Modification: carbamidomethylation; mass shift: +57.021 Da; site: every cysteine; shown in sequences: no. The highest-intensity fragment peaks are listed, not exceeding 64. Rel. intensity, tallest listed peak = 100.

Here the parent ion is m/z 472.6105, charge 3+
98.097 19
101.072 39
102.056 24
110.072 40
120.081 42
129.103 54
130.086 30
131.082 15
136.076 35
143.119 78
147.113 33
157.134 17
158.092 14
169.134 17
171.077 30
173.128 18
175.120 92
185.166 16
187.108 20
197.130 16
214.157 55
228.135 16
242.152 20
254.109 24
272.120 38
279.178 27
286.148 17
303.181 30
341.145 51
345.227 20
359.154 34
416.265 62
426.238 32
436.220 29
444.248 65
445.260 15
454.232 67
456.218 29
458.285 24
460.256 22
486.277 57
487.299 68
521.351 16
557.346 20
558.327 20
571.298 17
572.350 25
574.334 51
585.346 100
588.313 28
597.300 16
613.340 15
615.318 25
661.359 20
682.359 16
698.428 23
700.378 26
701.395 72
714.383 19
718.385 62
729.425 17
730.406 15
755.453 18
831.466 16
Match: K(me)PM(ox)VVLGSSALQR
Estimated confidence: 0.60
Other candidates: K(me)P(ox)MVVLGSSALQR (confidence 0.25)
Same sequence; the site is what is uncertain.
From protein: NADH-ubiquinone oxidoreductase 75 kDa subunit, mitochondrial (NDUFS1, P28331); Residues: 471-483; Species: Homo sapiens
Ion assignments for the leading candidate: 101.072 imm Q; 158.092 y1-17; 175.120 y1; 286.148 y2-17; 303.181 y2; 416.265 y3; 458.285 a4; 486.277 b4; 487.299 y4; 574.334 y5; 585.346 b5; 613.340 int. PM(ox)VVLG; 661.359 y6; 698.428 b6; 700.378 y7-18; 718.385 y7; 755.453 b7; 831.466 y8

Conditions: The sample was obtained from Homo sapiens. Experimental condition: material: kidney biopsy, formalin-fixed paraffin-embedded; clinical group: focal segmental glomerulosclerosis (children). Enzyme: trypsin. Fragmentation: HCD; instrument: Q Exactive HF.